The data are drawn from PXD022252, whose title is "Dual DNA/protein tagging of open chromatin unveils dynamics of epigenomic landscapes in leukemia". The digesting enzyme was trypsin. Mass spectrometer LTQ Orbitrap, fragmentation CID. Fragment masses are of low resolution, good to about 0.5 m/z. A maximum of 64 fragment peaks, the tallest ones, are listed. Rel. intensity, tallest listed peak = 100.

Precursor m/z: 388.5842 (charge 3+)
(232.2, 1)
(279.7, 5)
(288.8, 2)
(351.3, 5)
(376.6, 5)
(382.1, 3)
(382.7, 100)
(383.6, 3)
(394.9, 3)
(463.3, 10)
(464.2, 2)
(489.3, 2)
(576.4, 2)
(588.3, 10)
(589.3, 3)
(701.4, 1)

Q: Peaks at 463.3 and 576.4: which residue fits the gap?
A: The gap comes to 113.1. The residue that fits is leucine or isoleucine (L/I), residue mass 113.1.

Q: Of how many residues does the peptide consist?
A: The peptide has 7 residues.

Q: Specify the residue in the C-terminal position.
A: Residue: lysine (K).

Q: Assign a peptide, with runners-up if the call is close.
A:
1. [+229.1629]-TASVLSK[+229.1629], 0.95

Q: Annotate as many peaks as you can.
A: 463.3: y2, 576.4: y3, 288.8: y3^2+, 489.3: b3, 588.3: b4, 701.4: b5, 351.3: b5^2+, 394.9: b6^2+, 382.7: precursor-H2O^3+, 464.2: y2 isotope, 589.3: b4 isotope